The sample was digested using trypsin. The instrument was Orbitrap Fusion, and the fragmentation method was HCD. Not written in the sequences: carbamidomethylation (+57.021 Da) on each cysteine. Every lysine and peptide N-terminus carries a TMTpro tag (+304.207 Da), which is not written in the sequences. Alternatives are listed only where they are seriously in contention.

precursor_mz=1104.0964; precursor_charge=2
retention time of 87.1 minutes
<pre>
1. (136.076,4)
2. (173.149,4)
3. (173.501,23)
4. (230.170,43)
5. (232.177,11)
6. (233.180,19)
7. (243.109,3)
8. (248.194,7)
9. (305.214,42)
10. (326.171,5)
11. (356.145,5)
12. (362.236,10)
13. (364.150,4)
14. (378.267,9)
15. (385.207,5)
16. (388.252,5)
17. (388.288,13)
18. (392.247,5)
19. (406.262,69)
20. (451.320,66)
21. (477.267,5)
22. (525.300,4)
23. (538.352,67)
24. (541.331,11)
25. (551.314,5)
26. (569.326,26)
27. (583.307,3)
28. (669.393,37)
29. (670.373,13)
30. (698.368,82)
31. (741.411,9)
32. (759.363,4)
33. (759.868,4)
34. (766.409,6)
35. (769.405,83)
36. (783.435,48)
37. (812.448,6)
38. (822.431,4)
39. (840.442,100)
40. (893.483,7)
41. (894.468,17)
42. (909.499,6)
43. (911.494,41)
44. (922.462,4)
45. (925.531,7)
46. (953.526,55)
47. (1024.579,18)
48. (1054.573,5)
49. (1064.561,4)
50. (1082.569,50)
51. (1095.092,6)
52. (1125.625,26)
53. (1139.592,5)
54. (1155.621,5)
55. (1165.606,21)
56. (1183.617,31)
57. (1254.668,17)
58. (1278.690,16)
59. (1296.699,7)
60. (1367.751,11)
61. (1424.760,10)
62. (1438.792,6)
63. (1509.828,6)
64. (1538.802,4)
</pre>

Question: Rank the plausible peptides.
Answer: TYEAALETIQNMSK
Estimated probability: 0.99
Lower-ranked matches: none

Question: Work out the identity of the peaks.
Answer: 136.08 (imm Y) | 243.11 (internal QN) | 305.21 (tag ion) | 364.15 (internal YEA) | 378.27 (a1+) | 385.21 (internal EAAL) | 406.26 (b1+) | 451.32 (y1+) | 538.35 (y2+) | 541.33 (a2+) | 551.31 (b2-H2O+) | 569.33 (b2+) | 669.39 (y3+) | 670.37 (a3+) | 698.37 (b3+) | 741.41 (a4+) | 766.41 (y4-NH3+) | 769.41 (b4+) | 783.44 (y4+) | 812.45 (a5+) | 822.43 (b5-H2O+) | 840.44 (b5+) | 893.48 (y5-H2O+) | 894.47 (y5-NH3+) | 911.49 (y5+) | 925.53 (a6+) | 953.53 (b6+) | 1024.58 (y6+) | 1054.57 (a7+) | 1064.56 (b7-H2O+) | 1082.57 (b7+) | 1095.09 (parent-H2O++) | 1125.63 (y7+) | 1155.62 (a8+) | 1165.61 (b8-H2O+) | 1183.62 (b8+) | 1254.67 (y8+) | 1278.69 (b9-H2O+) | 1296.70 (b9+) | 1367.75 (y9+) | 1424.76 (b10+) | 1438.79 (y10+) | 1509.83 (y11+) | 1538.80 (b11+)

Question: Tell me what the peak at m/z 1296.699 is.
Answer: The peak at m/z 1296.699 is b9+: the first 9 residues (TYEAALETI), charge 1+.

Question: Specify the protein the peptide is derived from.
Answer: 26S proteasome non-ATPase regulatory subunit 11 (Psmd11, F1LMZ8), residues 396 to 409 (other genes whose proteins hold it: 1).

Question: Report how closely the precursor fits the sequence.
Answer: -0.8 ppm, based on a calculated m/z of 1104.0973.

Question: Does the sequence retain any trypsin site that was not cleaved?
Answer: There are none.